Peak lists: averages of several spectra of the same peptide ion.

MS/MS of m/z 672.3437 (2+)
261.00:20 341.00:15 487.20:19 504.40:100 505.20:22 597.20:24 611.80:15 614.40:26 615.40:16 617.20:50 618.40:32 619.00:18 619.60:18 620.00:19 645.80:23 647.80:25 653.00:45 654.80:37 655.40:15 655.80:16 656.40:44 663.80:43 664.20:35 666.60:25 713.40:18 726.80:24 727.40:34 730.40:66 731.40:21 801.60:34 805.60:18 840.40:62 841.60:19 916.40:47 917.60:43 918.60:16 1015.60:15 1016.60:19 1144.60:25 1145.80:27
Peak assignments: 261.00 y2 | 504.40 y4 | 617.20 y5 | 730.40 y6 | 801.60 y7 | 916.40 y8 | 1015.60 y9 | 1144.60 y10 | 614.40 b6 | 727.40 b7 | 840.40 b8 | 487.20 y4-NH3 | 713.40 y6-NH3 | 597.20 b6-NH3 | 663.80 p-H2O++ | 664.20 p-NH3++ | 505.20 y4 13C | 731.40 y6 13C | 841.60 b8 13C
Likeliest peptide: AQEVDALINENK
P(correct): 99%
Monoisotopic mass: 1342.6729 Da
Backbone bonds with an ion: 8 of 11
Residues whose order the peaks leave open: A1-Q2, N9-E10, N11-K12

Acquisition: Species of origin: Danio rerio. Which fragmentation method? CID. Low-resolution MS/MS; allow 0.5 m/z on fragment masses.